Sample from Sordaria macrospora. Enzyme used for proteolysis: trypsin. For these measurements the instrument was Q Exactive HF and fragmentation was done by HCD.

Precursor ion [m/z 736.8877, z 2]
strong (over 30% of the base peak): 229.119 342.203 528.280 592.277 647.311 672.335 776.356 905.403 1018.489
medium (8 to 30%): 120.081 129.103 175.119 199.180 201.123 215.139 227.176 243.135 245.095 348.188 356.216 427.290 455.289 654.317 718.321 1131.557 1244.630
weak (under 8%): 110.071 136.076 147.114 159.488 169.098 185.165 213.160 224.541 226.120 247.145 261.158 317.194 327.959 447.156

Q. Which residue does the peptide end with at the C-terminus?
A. Arginine [R].

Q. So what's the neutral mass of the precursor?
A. Mass (neutral) 1471.761 Da, computed as (m/z − 1.00728) × 2.

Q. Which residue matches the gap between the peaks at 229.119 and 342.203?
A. It works out to 113.084, which fits leucine or isoleucine (L/I) (residue mass 113.084).

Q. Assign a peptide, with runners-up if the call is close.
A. VEIILEEGGSEAAR [99%]

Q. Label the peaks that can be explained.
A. 175.119 (y(1)) | 199.180 (int(II-CO)) | 201.123 (a(2)) | 215.139 (int(EI-CO)) | 227.176 (int(II)) | 229.119 (b(2)) | 243.135 (int(EI)) | 317.194 (y(3)) | 342.203 (b(3)) | 356.216 (int(EII)) | 427.290 (a(4)) | 455.289 (b(4)) | 647.311 (y(7)) | 776.356 (y(8)) | 905.403 (y(9)) | 1018.489 (y(10)) | 1131.557 (y(11))

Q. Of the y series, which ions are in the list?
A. y1, y3, y7, y8, y9, y10 and y11.

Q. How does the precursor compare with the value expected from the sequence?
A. Error +6.1 ppm vs. calculated m/z 736.8832.

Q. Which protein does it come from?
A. Maintenance of telomere capping protein 1 (SMACR_00555, A0A8S9A306), residues 570 to 583.

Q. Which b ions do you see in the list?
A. b2, b3 and b4.